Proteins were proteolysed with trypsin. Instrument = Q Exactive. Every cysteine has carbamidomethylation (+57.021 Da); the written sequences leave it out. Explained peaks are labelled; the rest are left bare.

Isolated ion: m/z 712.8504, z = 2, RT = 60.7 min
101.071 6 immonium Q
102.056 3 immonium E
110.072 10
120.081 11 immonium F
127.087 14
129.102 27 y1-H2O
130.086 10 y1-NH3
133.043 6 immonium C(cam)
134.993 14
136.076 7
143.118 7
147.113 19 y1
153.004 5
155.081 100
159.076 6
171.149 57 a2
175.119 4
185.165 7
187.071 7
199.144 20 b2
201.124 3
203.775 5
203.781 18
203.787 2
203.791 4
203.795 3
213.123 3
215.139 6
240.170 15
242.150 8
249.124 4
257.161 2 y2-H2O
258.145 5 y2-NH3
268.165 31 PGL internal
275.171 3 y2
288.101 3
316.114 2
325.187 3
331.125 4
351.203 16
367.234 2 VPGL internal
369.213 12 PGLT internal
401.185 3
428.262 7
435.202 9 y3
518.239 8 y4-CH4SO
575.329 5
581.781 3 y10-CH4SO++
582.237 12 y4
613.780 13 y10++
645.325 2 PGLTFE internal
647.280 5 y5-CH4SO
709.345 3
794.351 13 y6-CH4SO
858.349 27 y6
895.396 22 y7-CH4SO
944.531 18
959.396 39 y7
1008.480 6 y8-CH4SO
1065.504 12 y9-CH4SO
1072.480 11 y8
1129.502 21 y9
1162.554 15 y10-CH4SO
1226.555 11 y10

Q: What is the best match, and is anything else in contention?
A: VVPGLTFEM(ox)CQK (high)

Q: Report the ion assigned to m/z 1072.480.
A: m/z 1072.480 is labelled y8, which refers to the last 8 residues (LTFEMCQK), charge 1+.

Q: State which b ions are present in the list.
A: b2.

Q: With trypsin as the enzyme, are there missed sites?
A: It has none.

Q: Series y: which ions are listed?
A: y1, y2, y3, y4, y6, y7, y8, y9 and y10.